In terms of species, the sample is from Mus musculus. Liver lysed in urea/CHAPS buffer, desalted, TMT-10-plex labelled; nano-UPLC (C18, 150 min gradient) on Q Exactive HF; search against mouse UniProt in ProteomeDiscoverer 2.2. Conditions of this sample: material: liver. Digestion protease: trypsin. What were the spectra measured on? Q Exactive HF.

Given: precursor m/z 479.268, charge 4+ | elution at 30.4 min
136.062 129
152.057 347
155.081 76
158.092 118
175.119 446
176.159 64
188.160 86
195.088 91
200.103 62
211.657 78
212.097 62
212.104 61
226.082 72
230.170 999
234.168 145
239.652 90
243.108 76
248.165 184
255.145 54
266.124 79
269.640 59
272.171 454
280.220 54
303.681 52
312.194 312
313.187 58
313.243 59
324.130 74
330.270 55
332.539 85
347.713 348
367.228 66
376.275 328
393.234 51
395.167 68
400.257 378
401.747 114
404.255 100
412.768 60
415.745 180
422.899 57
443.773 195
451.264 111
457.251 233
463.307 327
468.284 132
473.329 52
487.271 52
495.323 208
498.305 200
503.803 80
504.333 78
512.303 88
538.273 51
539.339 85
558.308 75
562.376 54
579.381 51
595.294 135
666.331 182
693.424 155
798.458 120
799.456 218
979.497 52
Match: [TMT6plex]-KHQALQAEIAGHEPR [fairly confident]
Modifications: a TMT 6/10/11-plex tag on the N-terminus | Chemical formula: C80[13C]4H137N26[15N]O24 | Share of listed intensity explained: 47% | Backbone bonds with an ion: 11 of 14 | Protein match: Spectrin alpha chain, non-erythrocytic 1 (Sptan1, P16546) | Protein positions: 825-839 | Order not shown by the fragments: K1-H2, E8-I9, H12-E13
Peak assignments:
136.062 129 ?
152.057 347 ?
155.081 76 ?
158.092 118 y1-NH3
175.119 446 y1
176.159 64 ?
188.160 86 ?
195.088 91 ?
200.103 62 ?
211.657 78 ?
212.097 62 ?
212.104 61 ?
226.082 72 ?
230.170 999 intact tag
234.168 145 ?
239.652 90 b2-NH3²⁺
243.108 76 ?
248.165 184 b2²⁺
255.145 54 y2-NH3
266.124 79 int AGH
269.640 59 y4²⁺
272.171 454 y2
280.220 54 ?
303.681 52 b3-NH3²⁺
312.194 312 b3²⁺
313.187 58 int QAL
313.243 59 ?
324.130 74 int GHE
330.270 55 a1
332.539 85 ?
347.713 348 b4²⁺
367.228 66 ?
376.275 328 ?
393.234 51 ?
395.167 68 int AGHE
400.257 378 ?
401.747 114 ?
404.255 100 b5²⁺
412.768 60 ?
415.745 180 ?
422.899 57 ?
443.773 195 ?
451.264 111 ?
457.251 233 ?
463.307 327 ?
468.284 132 b6²⁺
473.329 52 ?
487.271 52 ?
495.323 208 b2
498.305 200 ?
503.803 80 b7²⁺
504.333 78 ?
512.303 88 ?
538.273 51 y4
539.339 85 ?
558.308 75 ?
562.376 54 ?
579.381 51 ?
595.294 135 y5
666.331 182 y6
693.424 155 ?
798.458 120 ?
799.456 218 ?
979.497 52 y9